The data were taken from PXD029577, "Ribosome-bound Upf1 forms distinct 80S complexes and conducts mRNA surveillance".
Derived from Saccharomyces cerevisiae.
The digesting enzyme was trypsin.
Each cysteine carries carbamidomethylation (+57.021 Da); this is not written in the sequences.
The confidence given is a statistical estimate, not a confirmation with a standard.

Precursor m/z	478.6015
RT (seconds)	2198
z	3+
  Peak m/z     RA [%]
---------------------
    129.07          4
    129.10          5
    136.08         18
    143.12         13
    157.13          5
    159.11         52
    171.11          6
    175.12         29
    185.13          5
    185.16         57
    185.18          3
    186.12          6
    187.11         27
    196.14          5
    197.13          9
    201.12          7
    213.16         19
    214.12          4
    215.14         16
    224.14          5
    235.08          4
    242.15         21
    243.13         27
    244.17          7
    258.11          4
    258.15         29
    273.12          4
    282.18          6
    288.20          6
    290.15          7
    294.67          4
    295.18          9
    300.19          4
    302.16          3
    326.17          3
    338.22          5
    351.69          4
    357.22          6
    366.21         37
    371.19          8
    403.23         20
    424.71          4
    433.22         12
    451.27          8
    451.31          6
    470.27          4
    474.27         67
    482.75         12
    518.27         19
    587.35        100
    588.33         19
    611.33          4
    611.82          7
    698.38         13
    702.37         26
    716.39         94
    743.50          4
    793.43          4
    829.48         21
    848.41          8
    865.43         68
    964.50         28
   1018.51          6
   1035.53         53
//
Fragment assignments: {"y1 +R": 175.12, "y2 +L": 288.20, "y3 +Y": 451.27, "y4 +H": 588.33, "y4(2+)": 294.67, "y5 +N": 702.37, "y5(2+)": 351.69, "y6 +Y": 865.43, "y6(2+)": 433.22, "y7 +V": 964.50, "y7(2+)": 482.75, "y8 +A": 1035.53, "y8(2+)": 518.27, "y10(2+) +SV": 611.33, "b2 +VL": 213.16, "b3 +S": 300.19, "y6-NH3": 848.41, "y6-NH3(2+)": 424.71, "y8-NH3": 1018.51, "b3-H2O": 282.18, "a2": 185.16, "SVA internal": 258.15, "SVAV internal": 357.22, "Y immonium": 136.08}
Top hit: VLSVAVYNHYLR (99%)
PTMs: none | Chemical formula: C67H104N18O17 | Bond coverage: 10 of 11 | Protein: ATP-dependent clpX-like chaperone, mitochondrial (MCX1, P38323) | Protein positions: 59-70 | Observed mass: 1432.783 Da | Residues the ladder does not order: V1-L2
Further peaks fit a co-eluting peptide: GALELALDR (2+), giving b2 129.07, b3 242.15, y2 290.15, b4 371.19, y3 403.23, y4 474.27, y5 587.35, y6 716.39, y7 829.48